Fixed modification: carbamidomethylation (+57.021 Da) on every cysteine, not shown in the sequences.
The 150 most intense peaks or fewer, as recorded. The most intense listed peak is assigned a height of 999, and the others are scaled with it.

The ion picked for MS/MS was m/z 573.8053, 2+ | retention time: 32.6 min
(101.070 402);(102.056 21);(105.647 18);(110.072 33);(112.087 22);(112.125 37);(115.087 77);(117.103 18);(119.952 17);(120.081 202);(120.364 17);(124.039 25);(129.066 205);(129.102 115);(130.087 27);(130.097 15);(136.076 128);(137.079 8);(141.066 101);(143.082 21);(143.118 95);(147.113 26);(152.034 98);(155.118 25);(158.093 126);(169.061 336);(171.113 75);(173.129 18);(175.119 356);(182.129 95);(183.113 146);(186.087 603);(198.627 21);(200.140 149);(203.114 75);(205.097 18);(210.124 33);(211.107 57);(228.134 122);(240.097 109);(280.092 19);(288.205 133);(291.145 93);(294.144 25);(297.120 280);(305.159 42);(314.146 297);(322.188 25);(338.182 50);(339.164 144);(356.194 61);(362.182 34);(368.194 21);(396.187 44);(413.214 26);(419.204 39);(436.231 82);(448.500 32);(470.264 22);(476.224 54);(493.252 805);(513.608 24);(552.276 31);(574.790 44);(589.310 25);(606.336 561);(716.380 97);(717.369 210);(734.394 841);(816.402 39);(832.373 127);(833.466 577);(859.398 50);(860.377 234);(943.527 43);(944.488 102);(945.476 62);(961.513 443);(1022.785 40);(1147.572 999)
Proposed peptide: GQQVQIGGGFR
Match confidence: confident
Calculated mass: 1145.5942 Da
Mass error: +1.6 ppm
Cleavages seen: 8 of 10
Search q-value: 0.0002
Annotation: 101.070 (imm(Q)) | 112.087 (imm(R-NH3)) | 120.081 (imm(F)) | 143.118 (internal IG-CO) | 158.093 (a2) | 169.061 (b2-NH3) | 171.113 (internal IG) | 175.119 (y1) | 186.087 (b2) | 200.140 (internal QV-CO) | 205.097 (internal GF) | 228.134 (internal QV) | 297.120 (b3-NH3) | 305.159 (y2-NH3) | 314.146 (b3) | 322.188 (y2) | 356.194 (internal QQV) | 362.182 (y3-NH3) | 396.187 (b4-NH3) | 413.214 (b4) | 419.204 (y4-NH3) | 436.231 (y4) | 476.224 (y5-NH3) | 493.252 (y5) | 589.310 (y6-NH3) | 606.336 (y6) | 717.369 (y7-NH3) | 734.394 (y7) | 833.466 (y8) | 944.488 (y9-NH3) | 961.513 (y9)

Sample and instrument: Experimental condition: organism: Treponema pedis; material: cell pellet. The digestion used trypsin. MS/MS acquired on Q Exactive.